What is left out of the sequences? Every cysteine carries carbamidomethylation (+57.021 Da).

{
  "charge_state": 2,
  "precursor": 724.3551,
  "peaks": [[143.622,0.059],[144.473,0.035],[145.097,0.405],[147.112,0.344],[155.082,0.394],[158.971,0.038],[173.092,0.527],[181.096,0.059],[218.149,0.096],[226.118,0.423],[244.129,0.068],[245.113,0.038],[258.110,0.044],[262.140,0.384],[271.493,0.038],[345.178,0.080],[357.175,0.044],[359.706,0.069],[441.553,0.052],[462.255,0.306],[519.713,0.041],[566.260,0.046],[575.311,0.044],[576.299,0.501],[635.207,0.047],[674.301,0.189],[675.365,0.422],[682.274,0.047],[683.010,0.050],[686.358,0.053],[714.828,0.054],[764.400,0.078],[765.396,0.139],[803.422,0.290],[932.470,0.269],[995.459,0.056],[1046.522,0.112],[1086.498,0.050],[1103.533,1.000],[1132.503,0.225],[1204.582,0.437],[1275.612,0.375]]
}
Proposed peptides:
- ATATGNEQVNSIDK	0.99
PTMs: none
Theoretical neutral mass: 1446.6951 Da
Mass error: +0.4 ppm
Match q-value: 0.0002
Source protein: BON domain-containing protein (CELE_Y71F9AR.4, A4UZ35)
Position in protein: 20-33
Measured neutral mass: 1446.696 Da
Residues the ladder does not order: A1-T2, S11-I12
Identified fragments: 147.11 y1 | 262.14 y2 | 462.26 y4 | 576.30 y5 | 675.37 y6 | 803.42 y7 | 932.47 y8 | 1046.52 y9 | 1103.53 y10 | 1204.58 y11 | 1275.61 y12 | 173.09 b2 | 244.13 b3 | 345.18 b4 | 245.11 y2-NH3 | 1086.50 y10-NH3 | 155.08 b2-H2O | 226.12 b3-H2O | 145.10 a2 | 258.11 EQ internal | 357.18 EQV internal

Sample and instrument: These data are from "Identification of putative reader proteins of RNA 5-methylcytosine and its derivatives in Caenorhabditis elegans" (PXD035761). Sampled organism(s): Caenorhabditis elegans. The sample: material: whole worm lysate, RNA bait pulldown; time: gravid adult; medium: NGM plates with E. coli HB101. The digestion used trypsin. Instrument: Q Exactive. Fragment m/z values are singly charged equivalents where a charge could be assigned, and as recorded otherwise.